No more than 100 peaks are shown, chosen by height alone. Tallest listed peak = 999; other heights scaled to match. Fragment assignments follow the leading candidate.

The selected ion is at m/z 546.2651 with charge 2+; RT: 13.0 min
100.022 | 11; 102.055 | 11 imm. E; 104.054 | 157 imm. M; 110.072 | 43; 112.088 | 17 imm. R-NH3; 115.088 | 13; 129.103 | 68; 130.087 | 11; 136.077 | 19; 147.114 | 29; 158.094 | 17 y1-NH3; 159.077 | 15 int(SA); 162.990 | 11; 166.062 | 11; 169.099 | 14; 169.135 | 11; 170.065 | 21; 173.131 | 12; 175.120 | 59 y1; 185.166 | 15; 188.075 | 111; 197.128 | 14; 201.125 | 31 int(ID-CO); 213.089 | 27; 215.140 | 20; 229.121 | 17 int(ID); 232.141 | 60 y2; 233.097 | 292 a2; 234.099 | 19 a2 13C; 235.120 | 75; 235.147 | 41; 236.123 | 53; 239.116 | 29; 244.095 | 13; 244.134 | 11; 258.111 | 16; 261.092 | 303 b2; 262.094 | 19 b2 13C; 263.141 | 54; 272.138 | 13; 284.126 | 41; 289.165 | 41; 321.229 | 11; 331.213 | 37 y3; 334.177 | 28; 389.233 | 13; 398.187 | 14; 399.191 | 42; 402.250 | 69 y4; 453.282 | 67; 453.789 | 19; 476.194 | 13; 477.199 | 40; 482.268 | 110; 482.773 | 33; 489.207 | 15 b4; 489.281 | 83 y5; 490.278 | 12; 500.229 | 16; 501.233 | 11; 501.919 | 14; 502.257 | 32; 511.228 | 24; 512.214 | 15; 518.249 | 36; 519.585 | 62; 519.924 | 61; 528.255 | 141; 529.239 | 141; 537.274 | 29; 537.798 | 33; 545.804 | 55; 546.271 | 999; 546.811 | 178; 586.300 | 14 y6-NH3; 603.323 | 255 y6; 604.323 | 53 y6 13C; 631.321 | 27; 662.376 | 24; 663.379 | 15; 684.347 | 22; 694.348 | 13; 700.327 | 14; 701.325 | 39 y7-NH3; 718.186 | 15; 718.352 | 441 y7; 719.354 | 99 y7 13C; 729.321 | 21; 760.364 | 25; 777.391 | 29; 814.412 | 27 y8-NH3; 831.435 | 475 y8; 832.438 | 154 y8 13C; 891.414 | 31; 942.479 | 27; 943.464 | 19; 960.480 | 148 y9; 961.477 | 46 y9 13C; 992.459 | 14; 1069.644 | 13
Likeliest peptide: MEIDNSAVGR
Assignment confidence: 99%
Mods: none
Molecular formula: C43H74N14O17S
Mass error: +7.3 ppm
Intensity explained: 47%
Cleavages seen: 9 of 9
Species: Acididesulfobacillus acetoxydans
Neutral mass: 1090.516 Da

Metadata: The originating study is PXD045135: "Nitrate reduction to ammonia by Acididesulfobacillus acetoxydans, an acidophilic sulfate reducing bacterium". Organism of origin: Acididesulfobacillus acetoxydans. The sample: strain: DSM 29876; material: cells; medium: anoxic basal medium with glycerol and yeast extract; time: mid-exponential phase; treatment: nitrate as electron acceptor (20 mM nitrate). Proteins were proteolysed with trypsin. The instrument in this experiment was Orbitrap Exploris 480; ions were fragmented by HCD.